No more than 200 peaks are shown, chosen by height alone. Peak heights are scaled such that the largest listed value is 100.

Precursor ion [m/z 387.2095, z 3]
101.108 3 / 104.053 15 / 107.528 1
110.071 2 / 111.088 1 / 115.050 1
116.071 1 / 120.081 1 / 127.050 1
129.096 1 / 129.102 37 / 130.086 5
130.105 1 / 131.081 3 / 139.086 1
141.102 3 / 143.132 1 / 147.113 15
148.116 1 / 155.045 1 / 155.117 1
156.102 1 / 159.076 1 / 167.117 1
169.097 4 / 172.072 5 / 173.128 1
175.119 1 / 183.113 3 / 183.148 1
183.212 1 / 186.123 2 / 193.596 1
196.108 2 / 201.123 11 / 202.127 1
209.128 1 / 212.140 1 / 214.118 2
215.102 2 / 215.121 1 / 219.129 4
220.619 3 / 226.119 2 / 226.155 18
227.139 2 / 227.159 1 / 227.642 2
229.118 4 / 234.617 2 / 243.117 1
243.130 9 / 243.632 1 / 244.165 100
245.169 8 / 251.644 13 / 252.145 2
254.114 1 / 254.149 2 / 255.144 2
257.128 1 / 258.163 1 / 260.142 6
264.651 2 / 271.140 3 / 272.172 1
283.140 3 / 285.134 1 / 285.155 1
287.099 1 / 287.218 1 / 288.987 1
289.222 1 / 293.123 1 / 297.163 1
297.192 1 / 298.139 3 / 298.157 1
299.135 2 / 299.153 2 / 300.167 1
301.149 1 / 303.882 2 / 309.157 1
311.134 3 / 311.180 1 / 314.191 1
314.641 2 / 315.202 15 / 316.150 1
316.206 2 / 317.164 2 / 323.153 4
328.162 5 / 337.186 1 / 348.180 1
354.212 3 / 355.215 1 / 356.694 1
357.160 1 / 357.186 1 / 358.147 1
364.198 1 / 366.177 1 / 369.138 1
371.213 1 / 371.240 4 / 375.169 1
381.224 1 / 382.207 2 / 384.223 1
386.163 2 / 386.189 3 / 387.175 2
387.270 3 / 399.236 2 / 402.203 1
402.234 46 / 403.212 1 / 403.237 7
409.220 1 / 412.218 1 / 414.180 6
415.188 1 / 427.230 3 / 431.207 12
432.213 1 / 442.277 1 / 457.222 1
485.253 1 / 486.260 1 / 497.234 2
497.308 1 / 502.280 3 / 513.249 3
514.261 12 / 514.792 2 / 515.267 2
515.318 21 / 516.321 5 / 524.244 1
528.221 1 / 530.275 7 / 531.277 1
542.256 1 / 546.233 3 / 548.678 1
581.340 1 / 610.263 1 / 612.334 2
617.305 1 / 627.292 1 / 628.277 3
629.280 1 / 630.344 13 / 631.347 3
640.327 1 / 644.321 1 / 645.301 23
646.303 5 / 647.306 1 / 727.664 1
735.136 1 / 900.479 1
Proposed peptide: MKGNVDISAPK
Reliability: firm
PTMs: none
Chemical formula: C49H86N14O16S
Error: -0.0 ppm
Source protein: Neuroblast differentiation-associated protein AHNAK (AHNAK, Q09666)
Protein positions: 1081-1091
Protein's organism: Homo sapiens
Assignments:
| m/z | ion |
|---|---|
| 244.165 | y2 |
| 402.234 | y4 |
| 129.102 | y1-H2O |
| 645.301 | b6 |
| 515.318 | y5 |
| 226.155 | y2-H2O |
| 315.202 | y3 |
| 104.053 | immonium M |
| 147.113 | y1 |
| 630.344 | y6 |
| 431.207 | b4 |
| 201.123 | int(IS) |
| 245.169 | y2 isotope |
| 530.275 | b5 |
| 403.237 | y4 isotope |
| 260.142 | b2 |
| 414.180 | b4-NH3 |
| 646.303 | b6 isotope |
| 172.072 | int(GN) |
| 516.321 | y5 isotope |
| 130.086 | y1-NH3 |
| 169.097 | int(AP) |
| 323.153 | b6++ |
| 229.118 | int(DI) |
| 131.081 | int(SA-CO) |
| 502.280 | a5 |
| 101.108 | immonium K |
| 271.140 | int(GNV) |
| 183.113 | int(IS-H2O) |
| 141.102 | int(AP-CO) |
| 628.277 | b6-NH3 |
| 631.347 | y6 isotope |
| 298.139 | int(DIS-H2O) |
| 513.249 | b5-NH3 |
| 399.236 | int(KGNV) |
| 316.206 | y3 isotope |
| 612.334 | y6-H2O |
| 514.792 | y10++ |
| 214.118 | int(NV) |
| 299.153 | b3-H2O |
| 186.123 | int(KG) |
| 317.164 | b3 |
| 215.102 | int(VD) |
| 227.139 | y2-NH3 |
| 314.641 | b6-NH3++ |
| 497.308 | y5-H2O |
| 159.076 | int(SA) |
| 297.192 | y3-H2O |
| 130.105 | y1-H2O isotope |
| 258.163 | y5++ |
| 900.479 | y9 |
| 257.128 | b5-NH3++ |
| 356.694 | y7-NH3++ |
| 627.292 | b6-H2O |
| 316.150 | int(DIS) |
| 243.117 | b2-NH3 |
| 629.280 | b6-NH3 isotope |
| 403.212 | a4 |
| 202.127 | int(IS) isotope |
| 300.167 | int(KGN) |
| 384.223 | y4-H2O |
| 227.159 | y2-H2O isotope |
| 432.213 | b4 isotope |
| 647.306 | b6 2nd isotope |
| 617.305 | a6 |
| 173.128 | int(IS-CO) |
| 148.116 | y1 isotope |
| 531.277 | b5 isotope |

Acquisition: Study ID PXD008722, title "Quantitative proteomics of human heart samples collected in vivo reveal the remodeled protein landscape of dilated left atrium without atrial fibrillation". Source species: Homo sapiens. Conditions of this sample: material: right atrium biopsy; clinical group: mitral valve regurgitation; fraction: 3. Proteins were cut into peptides with trypsin. Acquisition: HCD on Q Exactive.